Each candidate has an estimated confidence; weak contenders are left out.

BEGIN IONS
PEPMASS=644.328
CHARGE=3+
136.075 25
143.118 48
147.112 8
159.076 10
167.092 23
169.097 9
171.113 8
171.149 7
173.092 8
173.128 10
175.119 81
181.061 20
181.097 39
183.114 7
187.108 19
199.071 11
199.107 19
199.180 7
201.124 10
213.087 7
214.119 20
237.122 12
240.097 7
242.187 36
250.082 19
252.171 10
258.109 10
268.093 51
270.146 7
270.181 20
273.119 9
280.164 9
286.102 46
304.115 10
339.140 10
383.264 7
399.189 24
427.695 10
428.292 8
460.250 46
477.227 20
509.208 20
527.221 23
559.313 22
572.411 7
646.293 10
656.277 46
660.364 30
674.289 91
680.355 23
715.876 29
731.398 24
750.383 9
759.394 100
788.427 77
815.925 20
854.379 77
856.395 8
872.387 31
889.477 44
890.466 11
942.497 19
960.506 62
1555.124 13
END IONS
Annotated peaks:
674.289	b6
175.119	y1
854.379	b8-18
788.427	y8
960.506	y10
143.118	VA-28 internal
460.250	y4
656.277	b6-18
889.477	y9
181.097	PT-18 internal
872.387	b8
660.364	y6
731.398	y7
167.092	a1
527.221	b5
559.313	y5
509.208	b5-18
270.181	VGL internal
477.227	b9-18^2
942.497	y10-18
199.107	PT internal
173.128	TV-28 internal
339.140	b3
646.293	a6
201.124	TV internal
159.076	TG internal
427.695	b8-18^2
273.119	y2-17
280.164	y5^2
173.092	AT internal
171.113	VA internal
183.114	TV-18 internal
Assignment: [Carbamidomethyl]-HGSSTFPTVATGATVGLDR
ID confidence: tentative, 60%
Alternatives: H[Carbamidomethyl]GSSTFPTVATGATVGLDR [doubtful, 10%]; something unlisted [doubtful, 30%]
The doubt is over which residue is modified.
Observed mass: 1929.962 Da

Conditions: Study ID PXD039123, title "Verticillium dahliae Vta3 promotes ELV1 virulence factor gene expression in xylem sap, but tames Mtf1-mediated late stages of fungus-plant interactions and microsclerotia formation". The sample was sourced from Verticillium dahliae JR2. Recorded for this sample: strain: JR2; material: mycelium; medium: potato dextrose medium; time: 5 days growth; extract: GFP-Trap pull-down eluate. Proteins were proteolysed with trypsin. The instrument in this experiment was Q Exactive HF. Note that fragments of known charge are reported as if singly charged.